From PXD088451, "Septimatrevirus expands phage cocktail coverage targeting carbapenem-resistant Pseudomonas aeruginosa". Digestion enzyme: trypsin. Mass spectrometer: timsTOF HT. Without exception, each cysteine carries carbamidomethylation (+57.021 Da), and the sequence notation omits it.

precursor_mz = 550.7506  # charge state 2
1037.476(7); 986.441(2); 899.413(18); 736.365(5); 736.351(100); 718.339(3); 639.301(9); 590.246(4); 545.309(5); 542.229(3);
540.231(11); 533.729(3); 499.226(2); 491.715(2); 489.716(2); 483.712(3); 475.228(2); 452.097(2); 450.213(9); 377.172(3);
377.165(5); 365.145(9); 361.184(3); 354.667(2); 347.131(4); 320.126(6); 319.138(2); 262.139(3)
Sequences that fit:
- NSYPVYDDK, secure, 99%
Molecular formula: C49H69N11O18; Monoisotopic mass: 1099.4822 Da; Bonds covered: 7 of 8; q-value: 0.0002; Order not fixed by the main ion series: D8-K9
What each peak is:
y(2) 262.139
y(3) 377.165
y(4) 540.231
y(5) 639.301
y(6) 736.351
y(7) 899.413
y(7)++ 450.213
y(8) 986.441
b(3) 365.145
y(6)-H2O 718.339
b(3)-H2O 347.131
p-NH3++ 542.229
internal PVYDD 590.246